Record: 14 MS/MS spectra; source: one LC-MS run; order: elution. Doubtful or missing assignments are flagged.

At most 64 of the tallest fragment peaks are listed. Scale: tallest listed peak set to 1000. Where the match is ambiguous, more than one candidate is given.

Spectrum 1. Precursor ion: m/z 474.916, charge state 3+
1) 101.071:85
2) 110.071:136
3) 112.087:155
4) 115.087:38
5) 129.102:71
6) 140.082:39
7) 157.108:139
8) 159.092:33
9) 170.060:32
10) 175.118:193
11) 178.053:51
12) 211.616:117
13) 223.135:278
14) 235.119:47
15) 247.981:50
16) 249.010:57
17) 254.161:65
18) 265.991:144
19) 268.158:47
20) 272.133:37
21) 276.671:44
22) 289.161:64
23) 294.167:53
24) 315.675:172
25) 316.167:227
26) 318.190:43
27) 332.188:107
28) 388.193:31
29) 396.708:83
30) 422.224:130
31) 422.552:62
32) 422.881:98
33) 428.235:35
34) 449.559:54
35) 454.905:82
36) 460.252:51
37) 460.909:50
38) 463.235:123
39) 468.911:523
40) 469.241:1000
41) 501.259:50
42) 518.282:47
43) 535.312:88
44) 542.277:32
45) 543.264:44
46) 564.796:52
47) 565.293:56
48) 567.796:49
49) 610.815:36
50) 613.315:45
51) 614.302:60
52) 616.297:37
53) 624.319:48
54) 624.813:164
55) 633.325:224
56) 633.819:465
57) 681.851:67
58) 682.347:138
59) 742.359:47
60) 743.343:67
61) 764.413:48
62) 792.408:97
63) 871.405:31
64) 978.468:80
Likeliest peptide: RHQLQEAN[Deamidated]RNR, probability 98%
Explained intensity: 72% | Protein: Clustered mitochondria protein homolog (Cluh, Q5SW19) | Location: 1265-1275
Peaks accounted for: 101.071 [imm Q], 110.071 [imm H], 112.087 [imm R-17], 157.108 [y1-18], 175.118 [y1], 211.616 [b3^2], 223.135 [y3^2], 268.158 [b4^2], 272.133 [y2-17], 289.161 [y2], 294.167 [b2], 316.167 [y5^2], 332.188 [b5^2], 388.193 [b6-17^2], 396.708 [b6^2], 422.224 [b3], 422.881 [y10^3], 428.235 [y3-17], 468.911 [precursor-18^3], 469.241 [precursor-17^3], 501.259 [y8^2], 518.282 [b4-17], 535.312 [b4], 542.277 [y4-18], 543.264 [y4-17], 565.293 [y9^2], 567.796 [b9^2], 614.302 [y5-17], 616.297 [b10-17^2], 624.813 [b10^2], 633.819 [y10^2], 742.359 [y6-18], 743.343 [y6-17], 764.413 [a6], 792.408 [b6], 871.405 [y7-17], 978.468 [b8]

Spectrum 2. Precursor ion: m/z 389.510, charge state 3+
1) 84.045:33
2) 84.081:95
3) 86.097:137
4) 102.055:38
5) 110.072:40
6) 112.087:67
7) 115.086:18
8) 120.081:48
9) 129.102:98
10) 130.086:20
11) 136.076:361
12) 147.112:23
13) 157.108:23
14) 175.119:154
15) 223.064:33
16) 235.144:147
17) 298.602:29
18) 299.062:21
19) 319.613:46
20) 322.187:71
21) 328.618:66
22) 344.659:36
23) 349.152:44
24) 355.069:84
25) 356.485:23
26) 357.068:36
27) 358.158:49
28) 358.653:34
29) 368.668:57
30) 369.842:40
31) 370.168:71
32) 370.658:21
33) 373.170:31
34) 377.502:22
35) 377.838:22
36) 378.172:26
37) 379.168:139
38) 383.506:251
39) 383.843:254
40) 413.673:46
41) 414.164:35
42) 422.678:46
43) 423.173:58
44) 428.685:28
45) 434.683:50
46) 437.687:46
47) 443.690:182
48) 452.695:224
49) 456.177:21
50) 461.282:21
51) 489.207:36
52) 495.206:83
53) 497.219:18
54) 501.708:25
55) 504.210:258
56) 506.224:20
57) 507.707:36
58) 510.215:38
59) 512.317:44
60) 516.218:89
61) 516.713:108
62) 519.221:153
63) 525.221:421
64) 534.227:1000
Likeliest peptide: VYESKAEFR with a calcium ion in place of two protons (+37.947 Da) (unlocalised), probability 80%
Peaks accounted for: 84.045 [imm E-18], 84.081 [imm K-17], 102.055 [imm E], 112.087 [imm R-17], 120.081 [imm F], 136.076 [imm Y], 157.108 [y1-18], 175.119 [y1], 235.144 [a2], 322.187 [y2], 356.485 [y8^3], 358.653 [b6^2], 383.506 [precursor-18^3], 383.843 [precursor-18^3 M+1], 414.164 [b7-18^2], 423.173 [b7^2], 443.690 [y7-18^2], 452.695 [y7^2], 525.221 [y8-18^2], 534.227 [y8^2]

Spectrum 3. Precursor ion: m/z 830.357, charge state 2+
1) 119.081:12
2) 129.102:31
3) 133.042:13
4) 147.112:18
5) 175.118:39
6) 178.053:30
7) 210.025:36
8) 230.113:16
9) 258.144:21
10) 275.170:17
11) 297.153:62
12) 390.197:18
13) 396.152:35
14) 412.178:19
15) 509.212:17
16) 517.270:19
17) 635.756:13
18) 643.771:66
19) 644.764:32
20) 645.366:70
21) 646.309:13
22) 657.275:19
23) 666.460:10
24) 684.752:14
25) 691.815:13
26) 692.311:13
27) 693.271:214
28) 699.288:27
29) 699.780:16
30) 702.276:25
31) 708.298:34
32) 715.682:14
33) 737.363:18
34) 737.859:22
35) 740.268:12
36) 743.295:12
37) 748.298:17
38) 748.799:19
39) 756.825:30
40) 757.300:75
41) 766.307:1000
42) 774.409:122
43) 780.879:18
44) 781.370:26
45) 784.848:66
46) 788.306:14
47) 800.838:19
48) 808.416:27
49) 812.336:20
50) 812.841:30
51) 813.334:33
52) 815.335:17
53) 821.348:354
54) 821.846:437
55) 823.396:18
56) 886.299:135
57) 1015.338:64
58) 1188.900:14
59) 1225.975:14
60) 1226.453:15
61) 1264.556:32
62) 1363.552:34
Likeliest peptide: FPESC[Carbamidomethyl]QDEVRDQK with a sodium ion in place of a proton (+21.982 Da) (unlocalised), probability 90%
Peaks accounted for: 129.102 [y1-18], 133.042 [imm C(cam)], 147.112 [y1], 258.144 [y2-17], 275.170 [y2], 390.197 [y3], 396.152 [b3], 635.756 [b10^2], 645.366 [y5], 684.752 [b11-17^2], 693.271 [b11^2], 699.288 [y11-18^2], 699.780 [y11-17^2], 708.298 [y11^2], 748.298 [b12-18^2], 748.799 [b12-18^2 M+1], 756.825 [y12^2], 757.300 [b12^2], 774.409 [y6], 821.348 [precursor-18^2], 821.846 [precursor-17^2], 886.299 [b7], 1015.338 [b8], 1264.556 [y10]

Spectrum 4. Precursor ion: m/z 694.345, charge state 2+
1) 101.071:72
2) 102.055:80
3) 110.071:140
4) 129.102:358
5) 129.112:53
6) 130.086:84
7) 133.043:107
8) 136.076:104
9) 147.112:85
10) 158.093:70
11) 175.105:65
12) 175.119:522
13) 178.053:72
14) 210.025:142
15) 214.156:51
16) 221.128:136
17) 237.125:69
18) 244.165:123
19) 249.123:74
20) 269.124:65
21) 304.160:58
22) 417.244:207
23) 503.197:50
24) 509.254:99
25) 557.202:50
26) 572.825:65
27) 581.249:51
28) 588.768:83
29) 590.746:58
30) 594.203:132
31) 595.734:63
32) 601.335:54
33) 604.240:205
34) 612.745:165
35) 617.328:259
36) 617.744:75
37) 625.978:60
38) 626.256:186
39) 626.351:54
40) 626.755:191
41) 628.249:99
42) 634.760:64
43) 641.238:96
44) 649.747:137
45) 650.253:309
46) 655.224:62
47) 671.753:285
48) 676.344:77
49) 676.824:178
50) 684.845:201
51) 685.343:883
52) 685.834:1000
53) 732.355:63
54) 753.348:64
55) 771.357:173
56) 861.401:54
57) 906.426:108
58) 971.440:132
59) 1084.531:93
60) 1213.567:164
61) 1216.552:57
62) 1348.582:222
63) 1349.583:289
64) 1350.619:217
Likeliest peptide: QLEREN[Deamidated]AELER, probability 99%
Explained intensity: 42%
Peaks accounted for: 101.071 [a1], 102.055 [imm E], 129.112 [imm R], 158.093 [y1-17], 175.119 [y1], 214.156 [a2], 304.160 [y2], 417.244 [y3], 509.254 [y8^2], 617.328 [y5], 685.343 [precursor-18^2], 685.834 [precursor-17^2], 732.355 [y6], 753.348 [b6-18], 771.357 [b6], 861.401 [y7], 971.440 [b8], 1084.531 [b9], 1213.567 [b10]

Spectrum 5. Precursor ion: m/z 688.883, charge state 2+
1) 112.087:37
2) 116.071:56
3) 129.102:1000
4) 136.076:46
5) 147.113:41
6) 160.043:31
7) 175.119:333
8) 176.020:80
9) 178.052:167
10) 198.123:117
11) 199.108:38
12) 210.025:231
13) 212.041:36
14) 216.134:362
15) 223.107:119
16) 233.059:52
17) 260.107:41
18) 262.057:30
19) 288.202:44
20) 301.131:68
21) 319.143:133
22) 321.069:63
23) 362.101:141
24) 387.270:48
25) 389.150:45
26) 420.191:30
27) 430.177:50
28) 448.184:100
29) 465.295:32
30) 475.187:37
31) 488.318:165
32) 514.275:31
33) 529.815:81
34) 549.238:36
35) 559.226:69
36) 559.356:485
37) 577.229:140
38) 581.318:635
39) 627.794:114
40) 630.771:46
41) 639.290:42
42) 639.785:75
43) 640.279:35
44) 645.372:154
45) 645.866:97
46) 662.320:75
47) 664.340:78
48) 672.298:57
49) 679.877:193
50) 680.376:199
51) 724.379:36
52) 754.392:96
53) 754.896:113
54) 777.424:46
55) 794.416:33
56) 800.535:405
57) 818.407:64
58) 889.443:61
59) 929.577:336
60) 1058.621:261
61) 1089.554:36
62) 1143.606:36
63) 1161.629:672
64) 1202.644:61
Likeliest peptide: SKCEEIKATVIR, probability 99%
Explained intensity: 65%
Peaks accounted for: 112.087 [imm R-17], 175.119 [y1], 198.123 [b2-18], 199.108 [b2-17], 216.134 [b2], 233.059 [internal CE], 288.202 [y2], 301.131 [b3-18], 319.143 [b3], 362.101 [internal CEE], 387.270 [y3], 420.191 [a4], 430.177 [b4-18], 448.184 [b4], 465.295 [y8^2], 475.187 [internal CEEI], 488.318 [y4], 529.815 [y9^2], 559.356 [y5], 577.229 [b5], 581.318 [y10^2], 645.372 [y11^2], 672.298 [b6-18], 679.877 [precursor-18^2], 680.376 [precursor-18^2 M+1], 800.535 [y7], 818.407 [b7], 889.443 [b8], 929.577 [y8], 1058.621 [y9], 1089.554 [b10], 1161.629 [y10], 1202.644 [b11]

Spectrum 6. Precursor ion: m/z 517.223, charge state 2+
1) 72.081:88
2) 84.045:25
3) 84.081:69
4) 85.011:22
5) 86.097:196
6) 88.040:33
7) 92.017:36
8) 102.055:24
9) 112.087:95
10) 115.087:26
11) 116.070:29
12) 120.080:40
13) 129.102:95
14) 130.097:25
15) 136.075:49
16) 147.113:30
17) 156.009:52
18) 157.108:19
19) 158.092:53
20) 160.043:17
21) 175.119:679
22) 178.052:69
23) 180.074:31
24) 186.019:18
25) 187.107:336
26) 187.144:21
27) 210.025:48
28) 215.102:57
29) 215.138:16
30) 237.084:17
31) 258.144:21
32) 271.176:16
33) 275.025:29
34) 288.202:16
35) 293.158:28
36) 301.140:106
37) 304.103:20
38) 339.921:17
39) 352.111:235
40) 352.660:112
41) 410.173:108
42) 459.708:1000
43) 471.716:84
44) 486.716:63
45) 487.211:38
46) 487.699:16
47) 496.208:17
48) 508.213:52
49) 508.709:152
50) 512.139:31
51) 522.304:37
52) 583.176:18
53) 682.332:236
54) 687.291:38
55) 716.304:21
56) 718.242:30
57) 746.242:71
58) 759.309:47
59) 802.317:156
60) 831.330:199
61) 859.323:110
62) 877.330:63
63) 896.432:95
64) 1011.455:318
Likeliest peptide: DVDC[Carbamidomethyl]AYLR, carrying a sodium ion in place of a proton (+21.982 Da) at an undetermined site, probability 90%
Peaks accounted for: 72.081 [imm V], 86.097 [imm L/I], 88.040 [imm D], 112.087 [imm R-17], 136.075 [imm Y], 157.108 [y1-18], 158.092 [y1-17], 175.119 [y1], 237.084 [b2], 271.176 [y2-17], 288.202 [y2], 352.111 [b3], 508.213 [precursor-18^2], 508.709 [precursor-17^2], 512.139 [b4], 522.304 [y4], 583.176 [b5], 682.332 [y5], 718.242 [a6], 746.242 [b6], 831.330 [a7], 859.323 [b7], 896.432 [y7]

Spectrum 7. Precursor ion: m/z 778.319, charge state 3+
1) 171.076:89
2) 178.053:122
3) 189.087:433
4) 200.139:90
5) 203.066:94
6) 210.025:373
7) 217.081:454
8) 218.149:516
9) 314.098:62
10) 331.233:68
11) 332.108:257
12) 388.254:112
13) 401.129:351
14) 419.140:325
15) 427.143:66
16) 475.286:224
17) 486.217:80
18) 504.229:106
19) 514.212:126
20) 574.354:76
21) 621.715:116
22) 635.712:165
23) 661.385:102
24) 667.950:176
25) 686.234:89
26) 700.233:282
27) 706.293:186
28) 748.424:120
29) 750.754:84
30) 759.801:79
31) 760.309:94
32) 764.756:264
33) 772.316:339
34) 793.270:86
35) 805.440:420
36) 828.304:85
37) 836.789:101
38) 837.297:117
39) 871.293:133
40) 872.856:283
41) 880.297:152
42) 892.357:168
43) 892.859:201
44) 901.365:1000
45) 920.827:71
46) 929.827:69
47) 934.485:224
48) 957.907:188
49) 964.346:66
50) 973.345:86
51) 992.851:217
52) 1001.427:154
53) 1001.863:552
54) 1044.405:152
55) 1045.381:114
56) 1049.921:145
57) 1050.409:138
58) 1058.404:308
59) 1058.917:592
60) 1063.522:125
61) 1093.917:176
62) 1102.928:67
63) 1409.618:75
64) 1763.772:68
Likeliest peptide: SEDSIGPEAGC[Carbamidomethyl]EEEGSSVSGLAK, carrying a calcium ion in place of two protons (+37.947 Da) at an undetermined site, probability 90%
Protein: Clustered mitochondria protein homolog (Cluh, Q5SW19) | Location: 655-677
Peaks accounted for: 189.087 [a2], 200.139 [y2-18], 203.066 [internal DS], 217.081 [b2], 218.149 [y2], 314.098 [b3-18], 331.233 [y3], 332.108 [b3], 388.254 [y4], 401.129 [b4-18], 419.140 [b4], 475.286 [y5], 514.212 [b5-18], 574.354 [y6], 661.385 [y7], 667.950 [y20^3], 706.293 [y21^3], 748.424 [y8], 772.316 [precursor-18^3], 805.440 [y9], 872.856 [y17^2], 892.357 [y18-18^2], 892.859 [y18-18^2 M+1], 901.365 [y18^2], 934.485 [y10], 957.907 [y19^2], 1001.427 [y20^2], 1049.921 [y21-18^2], 1063.522 [y11], 1409.618 [y14]

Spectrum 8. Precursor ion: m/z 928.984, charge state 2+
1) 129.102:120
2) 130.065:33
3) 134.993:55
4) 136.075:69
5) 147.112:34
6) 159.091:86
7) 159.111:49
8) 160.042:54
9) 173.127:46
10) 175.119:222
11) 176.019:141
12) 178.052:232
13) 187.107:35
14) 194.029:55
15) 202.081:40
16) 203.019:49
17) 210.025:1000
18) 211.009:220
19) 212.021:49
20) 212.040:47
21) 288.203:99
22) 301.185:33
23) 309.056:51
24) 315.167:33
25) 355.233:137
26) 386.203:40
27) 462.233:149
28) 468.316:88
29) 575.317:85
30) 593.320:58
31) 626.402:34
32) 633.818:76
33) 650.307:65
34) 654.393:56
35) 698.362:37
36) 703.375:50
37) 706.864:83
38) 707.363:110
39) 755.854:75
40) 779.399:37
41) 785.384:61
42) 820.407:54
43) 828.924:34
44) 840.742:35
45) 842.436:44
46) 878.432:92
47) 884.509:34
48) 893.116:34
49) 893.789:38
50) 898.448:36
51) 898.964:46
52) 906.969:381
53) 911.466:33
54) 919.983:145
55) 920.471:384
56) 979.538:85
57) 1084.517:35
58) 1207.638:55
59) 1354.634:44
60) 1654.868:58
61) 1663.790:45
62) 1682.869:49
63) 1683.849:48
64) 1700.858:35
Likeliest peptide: TVNALEVELQAQHNLR with a sodium ion in place of a proton (+21.982 Da) (unlocalised), probability 40%
Peaks accounted for: 173.127 [a2], 175.119 [y1], 288.203 [y2], 315.167 [b3], 386.203 [b4], 650.307 [b6], 785.384 [b14^2], 820.407 [y14-17^2], 828.924 [y14^2], 878.432 [b8], 919.983 [precursor-18^2], 920.471 [precursor-17^2], 979.538 [y8], 1207.638 [y10], 1682.869 [b15]

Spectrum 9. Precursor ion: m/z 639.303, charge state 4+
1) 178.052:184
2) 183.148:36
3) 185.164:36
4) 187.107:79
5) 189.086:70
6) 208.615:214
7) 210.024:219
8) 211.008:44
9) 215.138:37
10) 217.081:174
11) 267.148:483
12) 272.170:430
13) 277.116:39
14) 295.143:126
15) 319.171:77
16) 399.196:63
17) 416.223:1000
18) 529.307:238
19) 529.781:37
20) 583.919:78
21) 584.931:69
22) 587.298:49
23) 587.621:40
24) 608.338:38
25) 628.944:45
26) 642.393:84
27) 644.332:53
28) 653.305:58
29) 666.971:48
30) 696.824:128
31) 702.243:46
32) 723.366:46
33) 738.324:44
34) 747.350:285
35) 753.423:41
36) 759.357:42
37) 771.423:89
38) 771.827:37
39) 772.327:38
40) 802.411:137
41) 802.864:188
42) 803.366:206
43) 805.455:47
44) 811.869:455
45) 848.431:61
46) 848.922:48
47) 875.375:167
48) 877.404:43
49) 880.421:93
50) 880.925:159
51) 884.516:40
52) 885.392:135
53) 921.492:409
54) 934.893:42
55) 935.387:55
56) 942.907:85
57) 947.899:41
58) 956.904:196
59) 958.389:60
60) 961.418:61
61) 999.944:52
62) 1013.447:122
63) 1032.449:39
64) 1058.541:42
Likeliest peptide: KKGLEMDPIDC[Carbamidomethyl]TPPEYILPGSR and a calcium ion in place of two protons (+37.947 Da), position not fixed by the fragments, probability 40%
Peaks accounted for: 208.615 [y4^2], 319.171 [y3], 399.196 [y4-17], 416.223 [y4], 529.307 [y5], 583.919 [b15^3], 642.393 [y6], 771.827 [y13^2], 772.327 [y13^2 M+1], 802.411 [b7], 805.455 [y7], 875.375 [b15^2], 947.899 [b16-18^2], 956.904 [b16^2], 1013.447 [b17^2]

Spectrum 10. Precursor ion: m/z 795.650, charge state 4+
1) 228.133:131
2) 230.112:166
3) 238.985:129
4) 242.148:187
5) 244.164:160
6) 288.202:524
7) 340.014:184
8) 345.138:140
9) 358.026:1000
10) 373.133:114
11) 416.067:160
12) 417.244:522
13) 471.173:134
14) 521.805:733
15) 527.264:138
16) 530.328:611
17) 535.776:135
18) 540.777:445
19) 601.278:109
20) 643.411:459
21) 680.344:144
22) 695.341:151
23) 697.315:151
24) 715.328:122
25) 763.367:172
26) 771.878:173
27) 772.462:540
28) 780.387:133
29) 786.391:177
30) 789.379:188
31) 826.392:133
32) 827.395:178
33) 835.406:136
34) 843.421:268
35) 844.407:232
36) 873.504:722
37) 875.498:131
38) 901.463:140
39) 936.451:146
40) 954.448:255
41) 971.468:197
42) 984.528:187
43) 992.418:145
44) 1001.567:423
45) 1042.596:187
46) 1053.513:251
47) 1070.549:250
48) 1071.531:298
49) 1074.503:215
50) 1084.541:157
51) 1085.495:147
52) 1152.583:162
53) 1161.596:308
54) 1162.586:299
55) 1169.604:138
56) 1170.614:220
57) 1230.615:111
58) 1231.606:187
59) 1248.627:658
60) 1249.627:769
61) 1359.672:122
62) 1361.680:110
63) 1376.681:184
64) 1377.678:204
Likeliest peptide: QTEELNKQVVSSSEQLQSC[Carbamidomethyl]QTEIIELR with an M+3 precursor, probability 98%
Explained intensity: 66%
Peaks accounted for: 228.133 [internal LN], 230.112 [b2], 242.148 [internal QL], 288.202 [y2], 345.138 [internal SEQ], 417.244 [y3], 471.173 [b4-17], 527.264 [b9-17^2], 530.328 [y4], 535.776 [b9^2], 601.278 [b5], 643.411 [y5], 680.344 [y11-17^2], 697.315 [b6-18], 715.328 [b6], 771.878 [b14-17^2], 772.462 [y6], 780.387 [b14^2], 826.392 [b7-17], 827.395 [b7-17 M+1], 835.406 [b15-18^2], 843.421 [b7], 844.407 [b15^2], 873.504 [y7], 954.448 [b8-17], 971.468 [b8], 984.528 [y8-17], 1001.567 [y8], 1053.513 [b9-17], 1070.549 [b9], 1152.583 [b10-17], 1161.596 [y9], 1169.604 [b10], 1170.614 [b10 M+1], 1230.615 [y10-18], 1231.606 [y10-17], 1248.627 [y10], 1249.627 [y10 M+1], 1359.672 [y11-17], 1376.681 [y11], 1377.678 [y11 M+1]

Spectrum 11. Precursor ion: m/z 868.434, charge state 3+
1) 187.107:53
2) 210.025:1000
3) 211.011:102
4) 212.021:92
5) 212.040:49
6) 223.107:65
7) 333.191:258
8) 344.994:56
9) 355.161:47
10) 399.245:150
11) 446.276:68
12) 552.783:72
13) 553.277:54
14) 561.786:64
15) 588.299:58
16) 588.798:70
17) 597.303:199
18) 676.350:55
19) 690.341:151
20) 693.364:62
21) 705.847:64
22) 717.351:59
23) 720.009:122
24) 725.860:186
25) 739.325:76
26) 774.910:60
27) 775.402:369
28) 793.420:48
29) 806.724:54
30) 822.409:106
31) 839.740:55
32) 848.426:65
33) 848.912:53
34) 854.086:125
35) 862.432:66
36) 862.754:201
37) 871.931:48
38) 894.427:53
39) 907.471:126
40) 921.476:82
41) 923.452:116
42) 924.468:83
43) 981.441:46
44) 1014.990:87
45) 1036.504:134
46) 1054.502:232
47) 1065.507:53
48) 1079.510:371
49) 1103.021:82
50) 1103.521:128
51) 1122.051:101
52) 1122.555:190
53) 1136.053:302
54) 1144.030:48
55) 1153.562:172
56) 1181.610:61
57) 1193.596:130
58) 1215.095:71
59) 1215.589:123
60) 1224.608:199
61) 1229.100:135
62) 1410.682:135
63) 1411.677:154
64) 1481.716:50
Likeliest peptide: KNRPPGAADNTAWAVMTPQELWK with a sodium ion in place of a proton (+21.982 Da); the site is not settled, probability 90%
Peaks accounted for: 333.191 [y2], 399.245 [b3], 446.276 [y3], 552.783 [b11-18^2], 553.277 [b11-17^2], 561.786 [b11^2], 588.299 [b12-18^2], 588.798 [b12-17^2], 597.303 [y4], 690.341 [b13^2], 705.847 [y11^2], 717.351 [b14-17^2], 725.860 [b14^2], 775.402 [b15^2], 822.409 [y6], 848.912 [y14^2], 862.432 [precursor-18^3], 862.754 [precursor-17^3], 907.471 [b9], 923.452 [y7], 1036.504 [y8-18], 1054.502 [y8], 1079.510 [b20^2], 1103.021 [y20^2], 1103.521 [y20^2 M+1], 1122.555 [b11], 1136.053 [b21^2], 1153.562 [y9], 1193.596 [b12], 1224.608 [y10], 1229.100 [b22^2], 1410.682 [y11], 1411.677 [y11 M+1], 1481.716 [y12]

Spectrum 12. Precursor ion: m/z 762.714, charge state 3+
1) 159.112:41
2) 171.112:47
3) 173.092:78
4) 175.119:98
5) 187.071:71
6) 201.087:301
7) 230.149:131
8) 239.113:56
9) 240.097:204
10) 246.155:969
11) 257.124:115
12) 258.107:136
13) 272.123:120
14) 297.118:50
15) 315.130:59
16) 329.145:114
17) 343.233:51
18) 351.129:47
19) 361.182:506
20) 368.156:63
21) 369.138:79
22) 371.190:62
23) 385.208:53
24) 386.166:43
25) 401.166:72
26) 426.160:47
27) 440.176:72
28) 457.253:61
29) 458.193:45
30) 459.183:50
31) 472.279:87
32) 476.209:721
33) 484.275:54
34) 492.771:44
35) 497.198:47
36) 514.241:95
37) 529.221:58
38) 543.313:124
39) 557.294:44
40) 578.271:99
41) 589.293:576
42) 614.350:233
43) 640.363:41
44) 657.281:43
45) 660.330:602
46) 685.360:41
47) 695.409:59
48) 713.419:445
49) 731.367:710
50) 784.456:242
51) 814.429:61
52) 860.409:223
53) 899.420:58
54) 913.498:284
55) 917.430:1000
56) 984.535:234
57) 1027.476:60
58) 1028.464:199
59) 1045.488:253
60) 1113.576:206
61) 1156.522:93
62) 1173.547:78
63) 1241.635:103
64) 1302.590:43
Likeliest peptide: TKLEAAVAEAEQQGEAALN[Deamidated]DAR, probability 99%
Explained intensity: 93%
Peaks accounted for: 171.112 [internal AV], 173.092 [internal EA-28], 175.119 [y1], 187.071 [internal GE], 201.087 [internal EA], 230.149 [b2], 240.097 [internal EQ-18], 246.155 [y2], 257.124 [internal QQ], 258.107 [internal EQ], 272.123 [internal EAA], 297.118 [internal QGE-18], 315.130 [internal QGE], 329.145 [internal AEQ], 343.233 [b3], 361.182 [y3], 368.156 [internal EQQ-18], 371.190 [internal EAAV], 385.208 [internal LEAA], 386.166 [internal EQQ], 401.166 [internal AEAE], 457.253 [b9^2], 459.183 [y4-17], 472.279 [b4], 476.209 [y4], 492.771 [b10^2], 514.241 [y10-18^2], 543.313 [b5], 557.294 [b11^2], 578.271 [y11-18^2], 589.293 [y5], 614.350 [b6], 660.330 [y6], 695.409 [b7-18], 713.419 [b7], 731.367 [y7], 784.456 [b8], 860.409 [y8], 899.420 [y9-18], 913.498 [b9], 917.430 [y9], 984.535 [b10], 1027.476 [y10-18], 1028.464 [y10-17], 1045.488 [y10], 1113.576 [b11], 1156.522 [y11-17], 1173.547 [y11], 1241.635 [b12], 1302.590 [y12]

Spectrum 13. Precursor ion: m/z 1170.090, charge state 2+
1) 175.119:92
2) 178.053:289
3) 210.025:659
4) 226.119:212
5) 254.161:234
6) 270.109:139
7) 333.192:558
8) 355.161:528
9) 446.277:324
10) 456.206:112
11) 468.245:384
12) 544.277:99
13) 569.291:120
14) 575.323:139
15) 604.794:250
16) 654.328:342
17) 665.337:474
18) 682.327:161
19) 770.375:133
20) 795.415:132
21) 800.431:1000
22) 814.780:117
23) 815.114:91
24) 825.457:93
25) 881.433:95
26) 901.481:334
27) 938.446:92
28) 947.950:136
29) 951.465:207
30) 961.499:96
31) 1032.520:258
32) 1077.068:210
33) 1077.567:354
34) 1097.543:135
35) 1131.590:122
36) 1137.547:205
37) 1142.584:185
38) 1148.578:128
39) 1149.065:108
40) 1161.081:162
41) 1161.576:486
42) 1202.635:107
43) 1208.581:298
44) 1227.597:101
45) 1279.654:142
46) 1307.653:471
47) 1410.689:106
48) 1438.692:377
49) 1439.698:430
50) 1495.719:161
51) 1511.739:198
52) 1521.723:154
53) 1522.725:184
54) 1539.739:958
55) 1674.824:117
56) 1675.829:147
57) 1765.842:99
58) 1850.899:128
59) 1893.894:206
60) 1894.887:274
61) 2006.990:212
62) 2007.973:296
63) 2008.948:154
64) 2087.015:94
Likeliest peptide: RPPGAADNTAWAVMTPQELWK, probability 99%
Explained intensity: 70%
Peaks accounted for: 226.119 [internal PQ], 254.161 [b2], 333.192 [y2], 355.161 [internal PQE], 446.277 [y3], 468.245 [internal PQEL], 575.323 [y4], 604.794 [b12^2], 654.328 [b13^2], 665.337 [b7], 770.375 [b15^2], 800.431 [y6], 901.481 [y7], 938.446 [b18-18^2], 951.465 [b10], 1032.520 [y8], 1131.590 [y9], 1137.547 [b11], 1161.081 [precursor-18^2], 1161.576 [precursor-17^2], 1202.635 [y10], 1208.581 [b12], 1279.654 [a13], 1307.653 [b13], 1410.689 [a14], 1438.692 [b14], 1439.698 [b14 M+1], 1511.739 [a15], 1521.723 [b15-18], 1522.725 [b15-17], 1539.739 [b15], 1674.824 [y14], 1675.829 [y14 M+1], 1893.894 [b18], 1894.887 [b18 M+1], 2006.990 [b19]

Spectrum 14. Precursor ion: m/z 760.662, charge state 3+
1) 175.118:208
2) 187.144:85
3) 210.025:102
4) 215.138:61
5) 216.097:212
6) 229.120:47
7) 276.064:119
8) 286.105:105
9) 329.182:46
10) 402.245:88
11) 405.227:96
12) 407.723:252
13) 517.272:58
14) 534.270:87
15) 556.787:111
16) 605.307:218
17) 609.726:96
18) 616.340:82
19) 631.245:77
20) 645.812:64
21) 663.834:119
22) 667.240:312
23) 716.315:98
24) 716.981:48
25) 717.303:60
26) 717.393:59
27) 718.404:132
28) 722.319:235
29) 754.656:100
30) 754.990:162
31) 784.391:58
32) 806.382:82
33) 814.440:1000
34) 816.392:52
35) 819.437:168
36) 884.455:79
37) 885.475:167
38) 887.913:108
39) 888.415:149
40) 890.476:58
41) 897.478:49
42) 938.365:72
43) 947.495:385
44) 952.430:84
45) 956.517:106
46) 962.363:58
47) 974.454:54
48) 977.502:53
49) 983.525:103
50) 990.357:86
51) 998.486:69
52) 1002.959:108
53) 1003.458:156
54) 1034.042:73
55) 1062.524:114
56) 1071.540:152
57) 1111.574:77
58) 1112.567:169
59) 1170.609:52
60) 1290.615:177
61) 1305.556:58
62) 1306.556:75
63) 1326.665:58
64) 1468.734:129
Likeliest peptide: none found

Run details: The study covers Homo sapiens and Mus musculus. Peptides were generated by digestion with trypsin. The instrument was Q Exactive.